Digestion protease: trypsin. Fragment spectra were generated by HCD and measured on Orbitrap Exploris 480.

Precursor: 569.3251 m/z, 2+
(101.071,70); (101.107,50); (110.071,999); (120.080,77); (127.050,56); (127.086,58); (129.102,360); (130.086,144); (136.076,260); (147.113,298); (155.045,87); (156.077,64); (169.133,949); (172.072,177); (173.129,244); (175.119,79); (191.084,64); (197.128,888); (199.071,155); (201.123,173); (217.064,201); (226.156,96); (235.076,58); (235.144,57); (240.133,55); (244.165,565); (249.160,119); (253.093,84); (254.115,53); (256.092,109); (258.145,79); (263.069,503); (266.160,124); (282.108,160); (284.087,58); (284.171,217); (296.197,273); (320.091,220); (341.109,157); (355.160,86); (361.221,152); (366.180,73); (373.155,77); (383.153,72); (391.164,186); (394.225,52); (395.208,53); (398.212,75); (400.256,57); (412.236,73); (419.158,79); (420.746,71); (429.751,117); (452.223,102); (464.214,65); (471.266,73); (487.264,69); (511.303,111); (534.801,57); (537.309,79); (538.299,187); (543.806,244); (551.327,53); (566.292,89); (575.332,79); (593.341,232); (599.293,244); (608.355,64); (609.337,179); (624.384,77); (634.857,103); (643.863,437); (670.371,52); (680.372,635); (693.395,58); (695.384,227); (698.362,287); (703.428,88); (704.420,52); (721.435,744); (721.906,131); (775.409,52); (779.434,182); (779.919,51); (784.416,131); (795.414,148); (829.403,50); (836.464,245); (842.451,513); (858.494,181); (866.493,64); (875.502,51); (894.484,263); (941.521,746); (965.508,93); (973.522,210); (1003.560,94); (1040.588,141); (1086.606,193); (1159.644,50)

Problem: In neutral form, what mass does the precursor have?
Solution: Neutral mass: 1136.636 Da; formula: (m/z − 1.00728) × 2.

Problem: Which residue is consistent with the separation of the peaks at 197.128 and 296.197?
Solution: The gap amounts to 99.069; the matching residue is valine (V) at residue mass 99.068.

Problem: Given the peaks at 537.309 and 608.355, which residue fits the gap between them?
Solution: The interval measures 71.046 and matches alanine (A), residue mass 71.037.

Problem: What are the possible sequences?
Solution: PVVFSAHGVPK (confident, 99%)

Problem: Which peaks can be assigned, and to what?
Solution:
y1 147.11
y2 244.17
y4 400.26
y5 537.31
y6 608.36
y7 695.38
y8 842.45
y9 941.52
y9^2+ 471.27
y10 1040.59
b2 197.13
b3 296.20
b8 795.41
b8^2+ 398.21
b9 894.48
y1-18 129.10
y1-17 130.09
y2-18 226.16
b10-18 973.52
b10-18^2+ 487.26
a2 169.13
a9 866.49
imm K 101.11
imm H 110.07
imm F 120.08

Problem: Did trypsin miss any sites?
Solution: Missed cleavages: none.